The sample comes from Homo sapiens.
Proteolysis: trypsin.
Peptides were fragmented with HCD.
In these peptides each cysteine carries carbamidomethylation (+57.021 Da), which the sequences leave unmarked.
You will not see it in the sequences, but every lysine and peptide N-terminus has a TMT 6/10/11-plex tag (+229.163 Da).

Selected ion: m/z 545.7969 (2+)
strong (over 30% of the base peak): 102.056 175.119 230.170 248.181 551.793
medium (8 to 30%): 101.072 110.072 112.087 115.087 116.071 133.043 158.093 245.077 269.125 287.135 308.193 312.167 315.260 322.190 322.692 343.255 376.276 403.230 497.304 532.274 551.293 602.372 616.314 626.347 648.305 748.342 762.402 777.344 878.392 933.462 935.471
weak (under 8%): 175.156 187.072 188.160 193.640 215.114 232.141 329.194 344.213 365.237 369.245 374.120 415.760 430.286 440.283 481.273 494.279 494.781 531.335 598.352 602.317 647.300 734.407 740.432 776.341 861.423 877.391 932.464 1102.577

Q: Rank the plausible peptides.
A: LSTACPGR (99%)

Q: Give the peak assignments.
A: {"175.12": "y1", "232.14": "y2", "329.19": "y3", "748.34": "y7", "343.26": "b1", "430.29": "b2", "531.34": "b3", "602.37": "b4", "762.40": "b5", "158.09": "y1-NH3", "215.11": "y2-NH3", "312.17": "y3-NH3", "315.26": "a1", "734.41": "a5", "112.09": "imm R-NH3", "133.04": "imm C(cam)", "230.17": "whole tag"}

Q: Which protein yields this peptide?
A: Exportin-2 (CSE1L, P55060), residues 935 to 942.

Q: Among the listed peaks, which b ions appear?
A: b1, b2, b3, b4 and b5.

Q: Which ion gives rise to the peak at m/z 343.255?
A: m/z: 343.255 | Ion: b1 | Description: the first residue (L), charge 1+